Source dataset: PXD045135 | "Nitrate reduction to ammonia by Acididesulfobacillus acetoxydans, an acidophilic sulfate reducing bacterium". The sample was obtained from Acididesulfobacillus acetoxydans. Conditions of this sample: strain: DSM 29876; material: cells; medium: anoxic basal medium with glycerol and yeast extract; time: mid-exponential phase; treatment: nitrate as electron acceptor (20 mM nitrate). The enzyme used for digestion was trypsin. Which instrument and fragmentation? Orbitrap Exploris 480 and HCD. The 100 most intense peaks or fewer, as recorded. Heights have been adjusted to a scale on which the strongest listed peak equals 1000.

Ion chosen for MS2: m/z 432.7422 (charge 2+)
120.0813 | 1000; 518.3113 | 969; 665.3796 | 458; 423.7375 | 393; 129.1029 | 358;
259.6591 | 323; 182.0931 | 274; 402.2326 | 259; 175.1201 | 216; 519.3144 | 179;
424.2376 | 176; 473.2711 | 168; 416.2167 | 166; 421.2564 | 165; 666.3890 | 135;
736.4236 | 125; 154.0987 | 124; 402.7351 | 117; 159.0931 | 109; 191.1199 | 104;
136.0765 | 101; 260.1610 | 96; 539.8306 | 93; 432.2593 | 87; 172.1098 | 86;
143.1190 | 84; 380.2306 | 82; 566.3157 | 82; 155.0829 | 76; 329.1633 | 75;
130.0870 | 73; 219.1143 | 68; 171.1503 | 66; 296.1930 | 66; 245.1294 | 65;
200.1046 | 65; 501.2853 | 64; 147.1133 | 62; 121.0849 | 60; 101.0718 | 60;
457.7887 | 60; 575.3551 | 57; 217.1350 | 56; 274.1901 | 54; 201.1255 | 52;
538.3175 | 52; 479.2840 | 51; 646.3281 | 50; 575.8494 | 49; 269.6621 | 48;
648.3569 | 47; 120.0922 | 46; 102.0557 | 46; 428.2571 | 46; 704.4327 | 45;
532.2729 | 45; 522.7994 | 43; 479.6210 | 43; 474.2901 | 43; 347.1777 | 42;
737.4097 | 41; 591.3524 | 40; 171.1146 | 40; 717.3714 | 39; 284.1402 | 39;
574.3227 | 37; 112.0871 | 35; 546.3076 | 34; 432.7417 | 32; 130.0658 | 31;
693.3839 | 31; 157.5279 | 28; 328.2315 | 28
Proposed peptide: QAFPFVR
Conf.: 0.99
Molecular formula: C42H61N11O9
Matched intensity: 62%
Bonds covered: 6 of 6
Source protein: RNA polymerase sigma factor 54 interaction domain protein (DEACI_0794, A0A8S0Y038)
Residues: 337-343
Organism: Acididesulfobacillus acetoxydans
Observed mass: 863.470 Da
Annotation: 101.0718: a1+, 112.0871: imm R-NH3, 120.0813: imm F, 121.0849: imm F iso1, 172.1098: a2+, 175.1201: y1+, 182.0931: b2-H2O+, 191.1199: int(AF-CO), 200.1046: b2+, 217.1350: int(FP-CO), 219.1143: int(AF), 245.1294: int(FP), 259.6591: y4++, 260.1610: y4++ iso1, 274.1901: y2+, 329.1633: b3-H2O+, 347.1777: b3+, 421.2564: y3+, 423.7375: parent-H2O++, 424.2376: parent-H2O++ iso1, 432.7417: parent++, 501.2853: y4-NH3+, 518.3113: y4+, 519.3144: y4+ iso1, 648.3569: y5-NH3+, 665.3796: y5+, 666.3890: y5+ iso1, 736.4236: y6+